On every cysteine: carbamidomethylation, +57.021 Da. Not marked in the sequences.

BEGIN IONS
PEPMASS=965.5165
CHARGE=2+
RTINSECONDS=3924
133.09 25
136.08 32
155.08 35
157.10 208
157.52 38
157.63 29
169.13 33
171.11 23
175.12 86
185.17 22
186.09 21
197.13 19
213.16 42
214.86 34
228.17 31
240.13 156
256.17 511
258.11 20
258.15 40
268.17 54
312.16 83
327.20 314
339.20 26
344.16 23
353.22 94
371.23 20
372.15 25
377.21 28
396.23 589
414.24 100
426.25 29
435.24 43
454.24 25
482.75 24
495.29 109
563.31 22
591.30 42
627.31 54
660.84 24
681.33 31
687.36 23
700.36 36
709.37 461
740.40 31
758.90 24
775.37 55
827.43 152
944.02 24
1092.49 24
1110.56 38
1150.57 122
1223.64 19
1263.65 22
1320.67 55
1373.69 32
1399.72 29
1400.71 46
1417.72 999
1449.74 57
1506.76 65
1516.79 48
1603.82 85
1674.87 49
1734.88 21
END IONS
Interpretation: (+43.01)-LVASVPGLWHSISYTTR
Match confidence: very likely, 90%
Next best: -
Modifications: carbamylation on the N-terminus | Molecular formula: C88H136N24O25 | Calculated monoisotopic mass: 1929.0108 Da | Error: +3.9 ppm | Explained intensity: 83% | Cleavages seen: 14 of 16 | Protein: Guanylate kinase (gmk, A0A0S4KTH5) | Location: 45-61 | Organism: Candidatus Nitrospira | Measured neutral mass: 1929.018 Da | Residues whose order the peaks leave open: S13-Y14
Interpreted peaks:
mz,ion
136.08,Imm-Y
155.08,internal PG
157.10,b1
169.13,internal VP-CO
171.11,internal VA
175.12,y1
197.13,internal VP
228.17,a2
240.13,internal VAS-H2O
256.17,b2
258.15,internal VAS
268.17,internal PGL
327.20,b3
377.21,y3
396.23,b4-H2O
414.24,b4
454.24,internal PGLW
482.75,y8^2+
495.29,b5-H2O
591.30,internal PGLWH
627.31,y5
660.84,y11^2+
700.36,y12-H2O^2+
709.37,y12^2+
740.40,y6
758.90,y13^2+
827.43,y7
1150.57,y9
1263.65,y10
1320.67,y11
1399.72,y12-H2O
1400.71,y12-NH3
1417.72,y12
1516.79,y13
1603.82,y14
1674.87,y15

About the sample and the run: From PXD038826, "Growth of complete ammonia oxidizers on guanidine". Organism: Candidatus Nitrospira inopinata. Proteins were cut into peptides with trypsin. Acquisition details: instrument Q Exactive HF, fragmentation HCD.